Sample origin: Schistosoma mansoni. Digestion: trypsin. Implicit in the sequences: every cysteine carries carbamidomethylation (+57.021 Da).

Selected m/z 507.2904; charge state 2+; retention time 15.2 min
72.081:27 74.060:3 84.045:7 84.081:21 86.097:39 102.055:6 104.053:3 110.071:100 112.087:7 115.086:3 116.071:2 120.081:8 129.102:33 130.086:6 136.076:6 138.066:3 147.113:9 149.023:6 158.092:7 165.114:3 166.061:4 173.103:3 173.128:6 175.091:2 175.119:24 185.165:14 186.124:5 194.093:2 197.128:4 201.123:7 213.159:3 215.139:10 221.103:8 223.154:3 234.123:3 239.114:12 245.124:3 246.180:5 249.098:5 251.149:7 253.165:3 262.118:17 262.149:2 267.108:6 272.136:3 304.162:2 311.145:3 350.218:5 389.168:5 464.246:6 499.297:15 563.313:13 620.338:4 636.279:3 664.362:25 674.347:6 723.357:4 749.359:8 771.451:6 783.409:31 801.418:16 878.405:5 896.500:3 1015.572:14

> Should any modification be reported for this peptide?
No reportable modification.

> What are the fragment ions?
y1+ 175.119
y2+ 262.149
y4+ 464.246
y5+ 563.313
y6+ 664.362
y7+ 801.418
b2+ 213.159
b3+ 350.218
y1-NH3+ 158.092
y2-NH3+ 245.124
y7-H2O+ 783.409
y8-H2O+ 896.500
a2+ 185.165
int TV-CO 173.128
int TV 201.123
int HT-H2O 221.103
int LH-CO 223.154
int HT 239.114
int LH 251.149
V immonium 72.081
T immonium 74.060
L/I immonium 86.097
H immonium 110.071
R-NH3 immonium 112.087

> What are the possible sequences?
{"VLHTVTTSR": "near certain"}

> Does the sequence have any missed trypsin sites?
Zero.

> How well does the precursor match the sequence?
Taking 507.2905 as the calculated m/z, the error equals -0.3 ppm.

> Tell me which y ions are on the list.
y1, y2, y4, y5, y6 and y7.